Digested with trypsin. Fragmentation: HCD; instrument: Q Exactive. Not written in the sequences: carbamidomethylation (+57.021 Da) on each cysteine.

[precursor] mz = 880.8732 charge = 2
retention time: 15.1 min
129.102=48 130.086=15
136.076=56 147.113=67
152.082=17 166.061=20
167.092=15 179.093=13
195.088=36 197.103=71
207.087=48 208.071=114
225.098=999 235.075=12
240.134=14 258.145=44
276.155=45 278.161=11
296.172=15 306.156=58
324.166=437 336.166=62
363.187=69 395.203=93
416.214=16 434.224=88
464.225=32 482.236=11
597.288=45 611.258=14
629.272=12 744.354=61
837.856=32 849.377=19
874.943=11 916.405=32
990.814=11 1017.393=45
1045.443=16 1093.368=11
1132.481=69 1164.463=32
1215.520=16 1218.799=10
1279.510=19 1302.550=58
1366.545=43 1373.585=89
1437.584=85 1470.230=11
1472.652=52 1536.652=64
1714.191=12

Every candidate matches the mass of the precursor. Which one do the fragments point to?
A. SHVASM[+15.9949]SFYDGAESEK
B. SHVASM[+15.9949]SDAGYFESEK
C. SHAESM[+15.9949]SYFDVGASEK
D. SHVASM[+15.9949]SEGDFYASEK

Option D.

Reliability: near certain
Fragment annotation:
y1-H2O+: 129.102
y1-NH3+: 130.086
Y immonium: 136.076
y1+: 147.113
a2+: 197.103
b2-H2O+: 207.087
b2+: 225.098
int(SM[+15.9949]): 235.075
y2-H2O+: 258.145
y2+: 276.155
a3+: 296.172
b3-H2O+: 306.156
b3+: 324.166
y3+: 363.187
b4+: 395.203
y4-H2O+: 416.214
y4+: 434.224
b5-H2O+: 464.225
b5+: 482.236
y5+: 597.288
b6-H2O+: 611.258
b6+: 629.272
y6+: 744.354
y8+: 916.405
b10+: 1017.393
y9+: 1045.443
y10+: 1132.481
b11+: 1164.463
y11-CH4SO+: 1215.520
y11+: 1279.510
y12-CH4SO+: 1302.550
y12+: 1366.545
y13-CH4SO+: 1373.585
y13+: 1437.584
y14-CH4SO+: 1472.652
y14+: 1536.652